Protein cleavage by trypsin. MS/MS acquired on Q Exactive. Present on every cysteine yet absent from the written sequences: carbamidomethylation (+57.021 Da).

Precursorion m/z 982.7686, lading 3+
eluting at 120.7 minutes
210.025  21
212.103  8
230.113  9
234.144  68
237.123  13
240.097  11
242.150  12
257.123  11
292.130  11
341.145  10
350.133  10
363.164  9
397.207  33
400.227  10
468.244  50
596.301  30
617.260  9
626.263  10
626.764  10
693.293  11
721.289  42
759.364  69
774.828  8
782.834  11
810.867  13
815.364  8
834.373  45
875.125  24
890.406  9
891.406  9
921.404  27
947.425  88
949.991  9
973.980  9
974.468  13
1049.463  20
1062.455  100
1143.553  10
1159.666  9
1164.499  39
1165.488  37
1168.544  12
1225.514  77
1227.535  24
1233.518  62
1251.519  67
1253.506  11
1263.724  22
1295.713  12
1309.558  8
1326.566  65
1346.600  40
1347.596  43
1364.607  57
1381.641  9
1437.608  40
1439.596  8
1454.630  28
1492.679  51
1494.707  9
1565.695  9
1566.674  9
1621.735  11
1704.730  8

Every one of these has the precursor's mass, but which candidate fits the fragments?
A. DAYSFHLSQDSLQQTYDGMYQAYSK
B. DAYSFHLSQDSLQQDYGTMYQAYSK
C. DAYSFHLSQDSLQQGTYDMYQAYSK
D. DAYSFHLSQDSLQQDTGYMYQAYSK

A

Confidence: 99%
Marked peaks: 234.144 -> y2, 397.207 -> y3, 468.244 -> y4, 596.301 -> y5, 759.364 -> y6, 890.406 -> y7, 947.425 -> y8, 1062.455 -> y9, 1225.514 -> y10, 1326.566 -> y11, 1454.630 -> y12, 350.133 -> b3, 721.289 -> b6, 834.373 -> b7, 921.404 -> b8, 1049.463 -> b9, 1164.499 -> b10, 1251.519 -> b11, 626.263 -> b11^2, 1364.607 -> b12, 1492.679 -> b13, 810.867 -> b14^2, 1437.608 -> y12-NH3, 782.834 -> y13-H2O^2, 1233.518 -> b11-H2O, 617.260 -> b11-H2O^2, 1346.600 -> b12-H2O, 1347.596 -> b12-NH3, 1704.730 -> b15-NH3, 693.293 -> a6, 212.103 -> internal QT-H2O, 230.113 -> internal QT, 242.150 -> internal LQ, 257.123 -> internal QQ, 292.130 -> internal YQ, 363.164 -> internal YQA, 626.764 -> b11^2 iso1, 891.406 -> y7 iso1